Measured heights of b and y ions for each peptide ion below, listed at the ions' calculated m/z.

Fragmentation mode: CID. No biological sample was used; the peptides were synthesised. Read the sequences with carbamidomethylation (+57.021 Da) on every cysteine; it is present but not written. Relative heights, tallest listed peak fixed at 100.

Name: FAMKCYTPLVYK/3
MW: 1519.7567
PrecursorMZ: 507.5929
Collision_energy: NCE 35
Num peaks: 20
219.11 10 b2
310.18 34 y2
350.15 3 b3
360.72 5 y6++
401.17 6 b6++
409.24 5 y3
451.70 68 b7++
478.25 2 b4
500.22 3 b8++
522.33 4 y4
556.77 2 b9++
586.31 4 y9++
606.30 2 b10++
619.38 100 y5
638.28 1 b5
651.83 72 y10++
687.35 17 y11++
720.43 7 y6
801.34 6 b6
902.39 13 b7

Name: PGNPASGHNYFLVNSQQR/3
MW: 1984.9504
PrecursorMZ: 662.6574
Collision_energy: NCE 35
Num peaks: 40
269.12 22 b3
303.18 4 y2
316.66 3 y5++
359.67 3 b8++
366.18 2 b4
416.69 17 b9++
422.74 2 y7++
431.24 9 y3
437.21 4 b5
496.27 3 y8++
498.22 38 b10++
518.27 26 y4
524.25 3 b6
571.75 58 b11++
577.80 2 y9++
581.27 2 b7
628.30 87 b12++
632.31 87 y5
634.82 7 y10++
677.83 31 b13++
703.35 3 y11++
718.33 7 b8
731.38 72 y6
734.85 23 b14++
775.38 12 y13++
778.37 5 b15++
810.90 8 y14++
832.37 4 b9
842.40 8 b16++
844.46 48 y7
859.42 100 y15++
906.43 10 b17++
916.45 21 y16++
944.96 19 y17++
991.53 27 y8
995.43 5 b10
1142.50 6 b11
1154.60 4 y9
1255.59 5 b12
1268.64 2 y10

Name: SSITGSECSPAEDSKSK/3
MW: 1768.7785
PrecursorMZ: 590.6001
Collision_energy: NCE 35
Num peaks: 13
288.16 2 b3
389.20 6 b4
431.22 2 y8++
474.74 1 y9++
533.26 27 b6
554.75 4 y10++
564.30 1 y5
619.27 3 y11++
662.79 10 y12++
691.30 55 y13++
741.82 100 y14++
798.36 44 y15++
841.88 2 y16++